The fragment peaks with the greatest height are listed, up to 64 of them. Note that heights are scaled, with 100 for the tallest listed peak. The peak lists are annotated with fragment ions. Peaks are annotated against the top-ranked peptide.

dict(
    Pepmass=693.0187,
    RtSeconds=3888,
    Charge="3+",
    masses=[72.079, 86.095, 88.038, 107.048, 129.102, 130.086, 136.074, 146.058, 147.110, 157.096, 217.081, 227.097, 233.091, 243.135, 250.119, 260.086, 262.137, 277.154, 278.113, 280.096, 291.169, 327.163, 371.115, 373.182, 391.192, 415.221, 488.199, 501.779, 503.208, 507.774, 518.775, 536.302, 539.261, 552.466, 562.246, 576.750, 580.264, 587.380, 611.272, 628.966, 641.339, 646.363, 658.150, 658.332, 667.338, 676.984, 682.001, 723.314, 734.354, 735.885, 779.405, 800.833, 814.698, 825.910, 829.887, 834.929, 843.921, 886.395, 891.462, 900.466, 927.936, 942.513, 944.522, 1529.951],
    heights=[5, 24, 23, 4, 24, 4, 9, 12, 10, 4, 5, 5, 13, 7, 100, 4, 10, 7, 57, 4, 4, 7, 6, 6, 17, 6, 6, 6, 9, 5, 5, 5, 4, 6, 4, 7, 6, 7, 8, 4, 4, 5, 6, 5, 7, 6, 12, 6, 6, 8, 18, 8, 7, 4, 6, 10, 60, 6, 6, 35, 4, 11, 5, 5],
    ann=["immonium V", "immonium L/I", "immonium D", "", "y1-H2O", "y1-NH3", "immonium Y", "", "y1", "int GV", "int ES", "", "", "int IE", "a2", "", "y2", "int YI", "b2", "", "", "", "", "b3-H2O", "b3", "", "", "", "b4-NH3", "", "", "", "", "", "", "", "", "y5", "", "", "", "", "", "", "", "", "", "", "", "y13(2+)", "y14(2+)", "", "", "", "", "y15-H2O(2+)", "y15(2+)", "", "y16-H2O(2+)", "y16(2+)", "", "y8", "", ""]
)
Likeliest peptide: NYIESGVDEKPEELLVDK
Conf.: strong
Competing matches: none found
Chemical formula: C91H145N21O34
Calculated monoisotopic mass: 2076.0263 Da
Bond coverage: 8 of 17
From protein: Catalase-peroxidase (perA, I3R5Q4)
Location: 569-586
Organism: Haloferax mediterranei
Neutral mass: 2076.034 Da

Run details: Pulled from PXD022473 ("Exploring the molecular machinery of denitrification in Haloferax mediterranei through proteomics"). The sample was obtained from Haloferax mediterranei ATCC 33500. Sample details: strain: R-4 (ATCC 33500); material: membrane fraction (detergent micelles); genotype: wild type; treatment: anaerobic with 50 mM nitrate (denitrifying); time: 6 days anaerobic incubation; medium: 20% salt water with 0.5% yeast extract; extract: Triton X-100 solubilised membrane proteins; method: reversed-phase peptide LC, positive ESI QTOF, Auto MS/MS. The enzyme used for digestion was trypsin. Precursor fragmentation: CID.